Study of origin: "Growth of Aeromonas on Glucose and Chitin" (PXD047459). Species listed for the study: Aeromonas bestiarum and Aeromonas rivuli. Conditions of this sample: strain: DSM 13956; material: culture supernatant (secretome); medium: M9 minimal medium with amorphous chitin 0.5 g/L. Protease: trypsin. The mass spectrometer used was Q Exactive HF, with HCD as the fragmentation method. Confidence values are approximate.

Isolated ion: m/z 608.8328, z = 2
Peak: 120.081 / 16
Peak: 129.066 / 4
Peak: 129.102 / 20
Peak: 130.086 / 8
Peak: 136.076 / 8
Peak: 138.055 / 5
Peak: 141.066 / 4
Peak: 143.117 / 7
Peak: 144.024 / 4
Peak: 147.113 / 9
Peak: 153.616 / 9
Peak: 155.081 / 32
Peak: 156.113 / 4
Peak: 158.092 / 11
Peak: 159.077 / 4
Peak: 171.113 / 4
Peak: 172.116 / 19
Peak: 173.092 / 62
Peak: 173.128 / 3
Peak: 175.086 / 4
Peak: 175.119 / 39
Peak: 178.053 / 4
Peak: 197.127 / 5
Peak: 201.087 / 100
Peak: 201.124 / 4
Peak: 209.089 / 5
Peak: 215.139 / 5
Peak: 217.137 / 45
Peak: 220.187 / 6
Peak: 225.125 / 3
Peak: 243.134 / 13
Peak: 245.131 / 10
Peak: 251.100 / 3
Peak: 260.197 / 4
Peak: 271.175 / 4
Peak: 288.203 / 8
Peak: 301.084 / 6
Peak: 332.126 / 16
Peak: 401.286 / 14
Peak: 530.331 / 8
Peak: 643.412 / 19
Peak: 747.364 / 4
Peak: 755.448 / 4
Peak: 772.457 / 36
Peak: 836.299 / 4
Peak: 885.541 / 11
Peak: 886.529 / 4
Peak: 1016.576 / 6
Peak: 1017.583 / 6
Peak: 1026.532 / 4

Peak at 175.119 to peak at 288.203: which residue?
The spacing comes out at 113.084. That corresponds to leucine or isoleucine (L/I), residue mass 113.084.

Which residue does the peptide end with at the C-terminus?
R = arginine.

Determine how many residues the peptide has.
Length: 10 residues.

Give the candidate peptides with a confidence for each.
AEMIEIEILR (prob. 0.99)

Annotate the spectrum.
y1 at 175.119, y2 at 288.203, y3 at 401.286, y4 at 530.331, y5 at 643.412, y6 at 772.457, y7 at 885.541, y8 at 1016.576, b2 at 201.087, b3 at 332.126, y1-NH3 at 158.092, y2-NH3 at 271.175, a2 at 173.092, internal IE-CO at 215.139, internal MI-CO at 217.137, internal IE-H2O at 225.125, internal IE at 243.134, internal MI at 245.131, y8 isotope at 1017.583

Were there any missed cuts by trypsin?
There are none.

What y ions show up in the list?
y1, y2, y3, y4, y5, y6, y7 and y8.